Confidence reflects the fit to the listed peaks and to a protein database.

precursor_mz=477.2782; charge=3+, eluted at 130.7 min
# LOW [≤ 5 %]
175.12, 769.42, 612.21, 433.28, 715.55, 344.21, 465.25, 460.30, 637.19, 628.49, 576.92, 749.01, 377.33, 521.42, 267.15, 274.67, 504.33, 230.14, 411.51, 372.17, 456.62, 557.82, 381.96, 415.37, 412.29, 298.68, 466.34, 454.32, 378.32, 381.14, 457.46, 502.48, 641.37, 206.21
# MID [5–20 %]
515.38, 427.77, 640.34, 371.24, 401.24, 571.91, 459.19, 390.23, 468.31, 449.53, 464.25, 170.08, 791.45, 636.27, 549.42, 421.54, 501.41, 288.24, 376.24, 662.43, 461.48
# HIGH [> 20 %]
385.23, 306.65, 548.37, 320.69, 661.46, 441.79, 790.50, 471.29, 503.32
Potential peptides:
- (+229.16)-C(+57.02)LHEIFLLR | very high, 99%
Elemental formula: C63[13C]4H109N16[15N]O15S; Precursor error: +0.9 ppm; Matched intensity: 71%; Backbone bonds with an ion: 8 of 8; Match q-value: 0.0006; Specificity: one end was not made by the enzyme; Stretches of unproven order: none
Fragment assignments: 175.12 y1; 274.67 y4²⁺; 288.24 y2; 320.69 b3²⁺; 385.23 b4²⁺; 390.23 b1; 401.24 y3; 441.79 b5²⁺; 464.25 y7²⁺; 471.29 precursor-H2O³⁺; 503.32 b2; 504.33 b2 13C; 515.38 b6²⁺; 548.37 y4; 549.42 y4 13C; 571.91 b7²⁺; 628.49 b8²⁺; 640.34 b3; 641.37 b3 13C; 661.46 y5; 662.43 y5 13C; 769.42 b4; 790.50 y6; 791.45 y6 13C

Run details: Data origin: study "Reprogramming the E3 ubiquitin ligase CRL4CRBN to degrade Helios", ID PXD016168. The specimen is from Homo sapiens. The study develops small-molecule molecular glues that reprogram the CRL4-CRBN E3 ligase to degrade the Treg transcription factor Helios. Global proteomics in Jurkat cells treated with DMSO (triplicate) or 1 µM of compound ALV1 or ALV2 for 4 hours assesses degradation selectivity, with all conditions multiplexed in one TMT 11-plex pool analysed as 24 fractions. Recorded for this sample: run type: fraction series; strain: Jurkat; material: cells; health: T-cell acute lymphoblastic leukemia cell line; time: 4 hours; tmt channels: vehicle (DMSO) x3, ALV1 1 µM, ALV2 1 µM; fraction: 7. The proteins were cleaved with trypsin. Acquisition: CID on Orbitrap Fusion Lumos. MS2 resolution: low (0.5 m/z tolerance).